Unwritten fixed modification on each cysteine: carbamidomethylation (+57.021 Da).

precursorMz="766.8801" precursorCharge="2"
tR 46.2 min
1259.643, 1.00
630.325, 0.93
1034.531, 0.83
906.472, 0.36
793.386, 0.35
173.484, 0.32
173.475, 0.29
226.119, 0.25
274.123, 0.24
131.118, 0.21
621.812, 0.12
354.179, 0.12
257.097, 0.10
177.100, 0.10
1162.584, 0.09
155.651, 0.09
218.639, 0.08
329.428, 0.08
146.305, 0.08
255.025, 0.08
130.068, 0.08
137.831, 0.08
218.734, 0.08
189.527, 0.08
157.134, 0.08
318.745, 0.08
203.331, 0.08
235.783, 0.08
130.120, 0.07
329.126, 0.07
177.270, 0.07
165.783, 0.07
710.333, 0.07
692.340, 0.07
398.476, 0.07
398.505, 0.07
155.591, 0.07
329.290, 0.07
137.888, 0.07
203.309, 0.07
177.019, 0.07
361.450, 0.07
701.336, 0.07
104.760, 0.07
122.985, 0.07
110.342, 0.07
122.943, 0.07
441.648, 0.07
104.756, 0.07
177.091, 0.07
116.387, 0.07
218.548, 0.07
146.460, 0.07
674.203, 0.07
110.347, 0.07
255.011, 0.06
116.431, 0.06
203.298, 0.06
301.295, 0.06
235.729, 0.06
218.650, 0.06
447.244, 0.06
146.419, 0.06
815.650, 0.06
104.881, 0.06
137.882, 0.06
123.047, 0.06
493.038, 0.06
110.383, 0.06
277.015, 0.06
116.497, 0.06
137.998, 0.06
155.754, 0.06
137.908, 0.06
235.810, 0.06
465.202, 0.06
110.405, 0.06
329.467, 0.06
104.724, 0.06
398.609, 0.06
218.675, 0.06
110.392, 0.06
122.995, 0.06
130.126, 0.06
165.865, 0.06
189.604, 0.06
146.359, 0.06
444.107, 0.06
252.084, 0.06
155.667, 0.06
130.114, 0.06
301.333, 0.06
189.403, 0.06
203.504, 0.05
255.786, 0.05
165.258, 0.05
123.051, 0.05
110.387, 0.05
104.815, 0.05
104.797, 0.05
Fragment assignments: 465.202 -> y4, 692.340 -> y6, 793.386 -> y7, 906.472 -> y8, 1034.531 -> y10, 1162.584 -> y11, 1259.643 -> y12, 630.325 -> y12++, 274.123 -> b2, 621.812 -> y12-NH3++, 701.336 -> y13-H2O++, 354.179 -> int(PQGA)
Interpretation: ICPQGAITARPYAD
Probability: 99%
Mods: only the fixed ones | Elemental formula: C66H105N19O21S | Calculated mass: 1531.7453 Da | Mass error: +0.2 ppm | Matched intensity: 39% | Bonds covered: 7 of 13 | Protein: Adenylylsulphate reductase, beta subunit (aprB, Q72DT3)

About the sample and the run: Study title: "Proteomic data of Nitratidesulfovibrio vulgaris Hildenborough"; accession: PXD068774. organism=Nitratidesulfovibrio vulgaris str. Hildenborough. Sample details: strain: Hildenborough DSM 644; material: whole cell pellet; treatment: no sulfamethoxazole; dose: 0 µM; medium: hydrogen, acetate, sulfate; time: day 31, late stationary phase; extract: tryptic digest of crude extract. Protease: trypsin. Instrument used: Orbitrap Fusion. Fragmentation used: HCD.